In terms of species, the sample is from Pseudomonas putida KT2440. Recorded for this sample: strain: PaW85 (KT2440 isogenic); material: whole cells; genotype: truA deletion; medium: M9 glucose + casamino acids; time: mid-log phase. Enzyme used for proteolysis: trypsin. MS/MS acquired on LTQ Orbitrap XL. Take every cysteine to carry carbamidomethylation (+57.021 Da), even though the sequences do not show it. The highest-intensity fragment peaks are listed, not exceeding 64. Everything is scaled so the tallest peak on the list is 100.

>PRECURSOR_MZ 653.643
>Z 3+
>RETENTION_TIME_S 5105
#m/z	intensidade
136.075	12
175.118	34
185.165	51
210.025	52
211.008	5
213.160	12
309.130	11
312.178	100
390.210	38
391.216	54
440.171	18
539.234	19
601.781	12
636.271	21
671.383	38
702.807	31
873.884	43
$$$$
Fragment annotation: {"y(1)": 175.118, "y(2)": 312.178, "y(9)^2+": 601.781, "y(11)^2+": 702.807, "y(14)^2+": 873.884, "b(2)": 213.160, "a(2)": 185.165, "immonium Y": 136.075}
Peptide: VLDQVSDGDFYRHDHR 90%
Elemental formula: C84H123N27O28; Calculated mass: 1957.9031 Da; Explained intensity: 53%; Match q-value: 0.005; Protein's organism: Pseudomonas putida; Measured neutral mass: 1957.907 Da